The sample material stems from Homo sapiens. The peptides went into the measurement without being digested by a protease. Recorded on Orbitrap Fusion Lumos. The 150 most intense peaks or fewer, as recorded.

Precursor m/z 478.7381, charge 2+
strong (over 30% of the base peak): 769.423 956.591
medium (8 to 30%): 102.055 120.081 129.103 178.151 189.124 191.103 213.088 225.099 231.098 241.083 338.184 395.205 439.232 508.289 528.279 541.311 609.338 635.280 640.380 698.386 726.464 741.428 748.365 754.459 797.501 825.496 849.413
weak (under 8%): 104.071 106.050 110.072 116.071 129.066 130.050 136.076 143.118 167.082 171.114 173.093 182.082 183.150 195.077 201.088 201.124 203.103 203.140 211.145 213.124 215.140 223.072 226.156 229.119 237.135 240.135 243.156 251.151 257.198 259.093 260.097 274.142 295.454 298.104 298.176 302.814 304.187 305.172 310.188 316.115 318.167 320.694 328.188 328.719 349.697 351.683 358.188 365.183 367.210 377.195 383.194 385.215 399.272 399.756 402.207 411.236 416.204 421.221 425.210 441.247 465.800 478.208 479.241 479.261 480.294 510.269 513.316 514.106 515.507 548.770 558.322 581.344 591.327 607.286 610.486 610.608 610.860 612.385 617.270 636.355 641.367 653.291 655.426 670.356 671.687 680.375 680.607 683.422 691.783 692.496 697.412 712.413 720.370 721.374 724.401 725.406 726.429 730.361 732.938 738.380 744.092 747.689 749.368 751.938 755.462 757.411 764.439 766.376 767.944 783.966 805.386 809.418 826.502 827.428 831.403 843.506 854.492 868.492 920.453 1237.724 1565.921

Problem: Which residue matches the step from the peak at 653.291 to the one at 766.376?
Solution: The gap comes to 113.085. The residue that fits is leucine or isoleucine (L/I), residue mass 113.084.

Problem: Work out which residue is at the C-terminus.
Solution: Alanine, written A.

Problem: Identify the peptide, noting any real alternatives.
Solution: EEGLSHLTA (99%)

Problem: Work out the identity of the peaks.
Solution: 102.055: a1; 110.072: immonium H; 173.093: y2-H2O; 191.103: y2; 231.098: a2; 241.083: b2-H2O; 259.093: b2; 260.097: b2 M+1; 298.104: b3-H2O; 304.187: y3; 316.115: b3; 338.184: int. LSH; 349.697: y7(2+); 395.205: int. GLSH; 425.210: b8-H2O(2+); 439.232: int. SHLT; 441.247: y4; 510.269: y5-H2O; 528.279: y5; 635.280: b6-H2O; 641.367: y6; 653.291: b6; 680.375: y7-H2O; 698.386: y7; 738.380: a7; 748.365: b7-H2O; 749.368: b7-H2O M+1; 766.376: b7; 809.418: y8-H2O; 827.428: y8; 849.413: b8-H2O

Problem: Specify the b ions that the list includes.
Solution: b2, b3, b6 and b7.

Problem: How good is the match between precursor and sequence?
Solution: The calculated value is m/z 478.7378, and the resulting error is +0.6 ppm.